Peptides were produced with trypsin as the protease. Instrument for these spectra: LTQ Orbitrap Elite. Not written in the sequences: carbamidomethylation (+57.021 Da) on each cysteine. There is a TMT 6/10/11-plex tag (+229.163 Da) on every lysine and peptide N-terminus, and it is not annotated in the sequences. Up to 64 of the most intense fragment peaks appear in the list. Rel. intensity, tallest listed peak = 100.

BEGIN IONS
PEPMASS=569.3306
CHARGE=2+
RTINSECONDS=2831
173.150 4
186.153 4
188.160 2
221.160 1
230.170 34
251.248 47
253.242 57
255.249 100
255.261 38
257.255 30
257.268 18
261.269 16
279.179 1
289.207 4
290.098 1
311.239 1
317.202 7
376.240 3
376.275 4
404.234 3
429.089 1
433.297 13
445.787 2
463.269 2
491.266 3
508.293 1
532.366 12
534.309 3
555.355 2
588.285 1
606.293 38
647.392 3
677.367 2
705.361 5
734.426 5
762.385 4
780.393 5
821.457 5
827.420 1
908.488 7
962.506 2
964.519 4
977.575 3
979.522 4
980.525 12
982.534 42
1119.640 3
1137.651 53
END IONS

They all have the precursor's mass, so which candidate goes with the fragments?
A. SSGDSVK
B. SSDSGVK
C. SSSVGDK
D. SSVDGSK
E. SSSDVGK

E, sequence SSSDVGK. Matching b and y ions: 6 for A, 8 for B, 8 for C, 6 for D and 12 for E.

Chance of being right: 99%
Fragment ions: 230.170 -> cleaved tag, 289.207 -> a1, 317.202 -> b1, 376.240 -> a2, 376.275 -> y1, 404.234 -> b2, 433.297 -> y2, 463.269 -> a3, 491.266 -> b3, 532.366 -> y3, 588.285 -> b4-H2O, 606.293 -> b4, 647.392 -> y4, 677.367 -> a5, 705.361 -> b5, 734.426 -> y5, 762.385 -> b6, 821.457 -> y6, 1137.651 -> p